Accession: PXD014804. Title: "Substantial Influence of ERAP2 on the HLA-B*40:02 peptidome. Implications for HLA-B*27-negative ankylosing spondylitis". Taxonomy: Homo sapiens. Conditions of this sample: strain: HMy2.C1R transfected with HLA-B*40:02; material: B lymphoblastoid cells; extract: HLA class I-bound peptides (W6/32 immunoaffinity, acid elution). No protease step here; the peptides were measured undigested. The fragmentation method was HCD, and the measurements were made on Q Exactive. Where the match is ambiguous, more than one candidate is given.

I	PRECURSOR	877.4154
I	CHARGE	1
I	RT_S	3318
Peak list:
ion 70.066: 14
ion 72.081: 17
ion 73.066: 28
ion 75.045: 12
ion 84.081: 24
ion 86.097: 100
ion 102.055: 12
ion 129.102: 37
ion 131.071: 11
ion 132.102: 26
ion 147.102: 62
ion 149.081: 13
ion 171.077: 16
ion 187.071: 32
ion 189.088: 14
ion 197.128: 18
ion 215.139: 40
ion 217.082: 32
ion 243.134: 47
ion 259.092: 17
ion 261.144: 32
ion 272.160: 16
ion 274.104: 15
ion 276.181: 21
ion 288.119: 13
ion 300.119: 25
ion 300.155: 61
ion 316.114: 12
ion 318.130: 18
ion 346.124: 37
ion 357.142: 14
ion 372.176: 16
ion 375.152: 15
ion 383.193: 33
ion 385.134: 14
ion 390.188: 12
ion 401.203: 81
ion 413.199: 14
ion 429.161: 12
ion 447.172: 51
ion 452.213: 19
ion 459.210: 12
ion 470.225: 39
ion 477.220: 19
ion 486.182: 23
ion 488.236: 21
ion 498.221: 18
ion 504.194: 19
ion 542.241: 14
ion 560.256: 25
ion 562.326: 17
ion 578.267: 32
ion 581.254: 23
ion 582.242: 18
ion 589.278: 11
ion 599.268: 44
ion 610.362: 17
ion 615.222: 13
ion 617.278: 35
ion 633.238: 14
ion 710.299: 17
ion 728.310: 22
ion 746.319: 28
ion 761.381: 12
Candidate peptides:
* GEITSEEL	99%
PTMs: none | Theoretical neutral mass: 876.4076 Da | Error: +0.5 ppm | Cleavages seen: 6 of 7 | From protein: E3 ubiquitin-protein ligase RNF6 (RNF6, Q9Y252) | Location: 65-72 | Species: Homo sapiens | Neutral mass: 876.408 Da | Order not shown by the fragments: G1-E2
What each peak is: 86.097 (imm L/I), 401.203 (b4), 300.155 (b3), 447.172 (internal-TSEE), 243.134 (y2-H2O), 599.268 (b6-H2O), 215.139 (internal-IT), 470.225 (b5-H2O), 346.124 (internal-SEE), 617.278 (b6), 383.193 (b4-H2O), 261.144 (y2), 187.071 (b2), 578.267 (y5), 217.082 (internal-SE), 746.319 (b7), 132.102 (y1), 300.119 (internal-TSE-H2O), 560.256 (y5-H2O), 728.310 (b7-H2O), 488.236 (b5), 477.220 (y4), 197.128 (internal-IT-H2O), 318.130 (internal-TSE), 259.092 (internal-EE), 171.077 (internal-TS-H2O), 272.160 (a3), 372.176 (y3-H2O), 189.088 (internal-TS), 390.188 (y3), 459.210 (y4-H2O), 102.055 (imm E)